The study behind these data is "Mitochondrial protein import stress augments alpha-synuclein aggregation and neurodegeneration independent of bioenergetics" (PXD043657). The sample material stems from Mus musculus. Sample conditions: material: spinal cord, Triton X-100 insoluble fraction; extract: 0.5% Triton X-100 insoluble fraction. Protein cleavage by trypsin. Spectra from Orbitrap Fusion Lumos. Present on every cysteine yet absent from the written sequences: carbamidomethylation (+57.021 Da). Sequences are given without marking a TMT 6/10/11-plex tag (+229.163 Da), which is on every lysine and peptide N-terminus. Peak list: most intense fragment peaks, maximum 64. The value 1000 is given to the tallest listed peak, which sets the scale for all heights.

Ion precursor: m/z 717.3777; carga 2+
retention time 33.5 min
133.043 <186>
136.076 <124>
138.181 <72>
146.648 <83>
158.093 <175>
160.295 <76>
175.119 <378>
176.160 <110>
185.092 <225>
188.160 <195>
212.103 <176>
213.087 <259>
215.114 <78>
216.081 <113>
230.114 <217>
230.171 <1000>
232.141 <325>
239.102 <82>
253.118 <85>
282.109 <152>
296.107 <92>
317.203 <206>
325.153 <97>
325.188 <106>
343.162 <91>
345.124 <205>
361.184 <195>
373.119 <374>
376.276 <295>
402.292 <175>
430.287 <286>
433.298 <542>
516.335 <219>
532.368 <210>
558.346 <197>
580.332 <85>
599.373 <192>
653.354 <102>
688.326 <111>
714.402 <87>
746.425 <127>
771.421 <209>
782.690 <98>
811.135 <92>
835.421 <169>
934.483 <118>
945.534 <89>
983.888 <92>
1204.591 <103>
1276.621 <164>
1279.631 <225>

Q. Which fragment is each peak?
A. y1 +R (175.12); y2 +G (232.14); y3 +E (361.18); y6 +PTE (688.33); b1 +S (317.20); b2 +I (430.29); b3 +Q (558.35); b5 +TS (746.43); y1-NH3 (158.09); y2-NH3 (215.11); a2 (402.29); whole tag (230.17)

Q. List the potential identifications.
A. SIQTSPTEEGR - 99%